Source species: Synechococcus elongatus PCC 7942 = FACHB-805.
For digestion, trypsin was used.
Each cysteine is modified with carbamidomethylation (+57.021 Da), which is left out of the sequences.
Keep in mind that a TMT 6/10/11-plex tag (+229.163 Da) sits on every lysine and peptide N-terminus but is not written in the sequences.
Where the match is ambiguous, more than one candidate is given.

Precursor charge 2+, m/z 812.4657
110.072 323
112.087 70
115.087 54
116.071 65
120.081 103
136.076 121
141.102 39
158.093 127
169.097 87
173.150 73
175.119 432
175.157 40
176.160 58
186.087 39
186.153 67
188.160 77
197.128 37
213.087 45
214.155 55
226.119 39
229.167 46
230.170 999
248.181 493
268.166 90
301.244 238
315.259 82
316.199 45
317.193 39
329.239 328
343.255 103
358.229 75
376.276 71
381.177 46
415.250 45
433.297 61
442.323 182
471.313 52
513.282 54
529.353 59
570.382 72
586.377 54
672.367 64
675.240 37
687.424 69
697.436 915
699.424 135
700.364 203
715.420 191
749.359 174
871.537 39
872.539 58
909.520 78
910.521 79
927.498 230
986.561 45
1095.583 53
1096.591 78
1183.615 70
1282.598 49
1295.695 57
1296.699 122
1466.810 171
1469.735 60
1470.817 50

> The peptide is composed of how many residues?
Its length is 14 residues.

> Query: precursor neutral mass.
The neutral mass is 1622.917 Da, from (m/z − 1.00728) × 2.

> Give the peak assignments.
112.087: imm. R-NH3
158.093: y1-NH3
175.119: y1
230.170: tag ion
268.166: internal PAV
301.244: a1
317.193: y3
329.239: b1
381.177: internal PDPA
442.323: b2
529.353: b3
586.377: b4
687.424: a5
697.436: y7
715.420: b5
909.520: y9
910.521: y9 isotope
927.498: b7
1095.583: b9
1295.695: y13

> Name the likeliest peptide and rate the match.
VLSGEPDPAVLAAR, 99%

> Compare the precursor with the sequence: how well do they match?
The m/z should be 812.4670 in theory, so the error is -1.6 ppm.

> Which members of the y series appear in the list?
y1, y3, y7, y9 and y13.

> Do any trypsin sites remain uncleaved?
No, none.